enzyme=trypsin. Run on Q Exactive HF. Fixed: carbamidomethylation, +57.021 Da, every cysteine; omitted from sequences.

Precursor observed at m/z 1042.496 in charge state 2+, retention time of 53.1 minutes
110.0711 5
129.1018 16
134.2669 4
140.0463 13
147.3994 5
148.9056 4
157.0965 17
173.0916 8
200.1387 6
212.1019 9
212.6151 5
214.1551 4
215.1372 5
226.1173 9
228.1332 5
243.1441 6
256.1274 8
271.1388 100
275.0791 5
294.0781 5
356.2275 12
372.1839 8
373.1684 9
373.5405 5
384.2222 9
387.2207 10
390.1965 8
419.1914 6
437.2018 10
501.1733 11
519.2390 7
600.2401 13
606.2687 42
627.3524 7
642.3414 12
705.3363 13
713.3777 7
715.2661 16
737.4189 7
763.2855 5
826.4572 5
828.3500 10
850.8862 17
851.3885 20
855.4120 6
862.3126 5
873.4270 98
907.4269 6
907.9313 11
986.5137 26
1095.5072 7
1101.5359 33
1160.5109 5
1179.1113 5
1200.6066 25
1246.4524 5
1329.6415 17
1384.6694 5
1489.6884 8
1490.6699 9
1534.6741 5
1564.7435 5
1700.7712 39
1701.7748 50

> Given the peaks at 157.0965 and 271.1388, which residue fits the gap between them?
The interval measures 114.0423 and matches asparagine (N), residue mass 114.0429.

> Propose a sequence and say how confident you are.
1) GVNLPNCEVDLPAVSEQDK	90%

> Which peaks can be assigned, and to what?
129.1018 → a2
157.0965 → b2
200.1387 → int. NL-CO
212.1019 → int. PN
228.1332 → int. NL
243.1441 → a3
271.1388 → b3
275.0791 → int. NC
356.2275 → a4
372.1839 → y3-H2O
373.1684 → y3-NH3
384.2222 → b4
390.1965 → y3
501.1733 → int. PNCE
519.2390 → y4
600.2401 → int. PNCEV
606.2687 → y5
705.3363 → y6
715.2661 → int. PNCEVD
850.8862 → y15 2+
851.3885 → y15 2+ isotope
855.4120 → y8-H2O
873.4270 → y8
907.4269 → y16 2+
907.9313 → y16 2+ isotope
986.5137 → y9
1101.5359 → y10
1200.6066 → y11
1329.6415 → y12
1489.6884 → y13
1700.7712 → y15
1701.7748 → y15 isotope

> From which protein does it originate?
Pyruvate kinase (LOC116300021, A0A6P8I9C5, Actinia tenebrosa), residues 206 to 224.

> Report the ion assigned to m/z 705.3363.
What appears at m/z 705.3363 is y6, namely the last 6 residues (VSEQDK), charge 1+.

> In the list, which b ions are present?
b2, b3 and b4.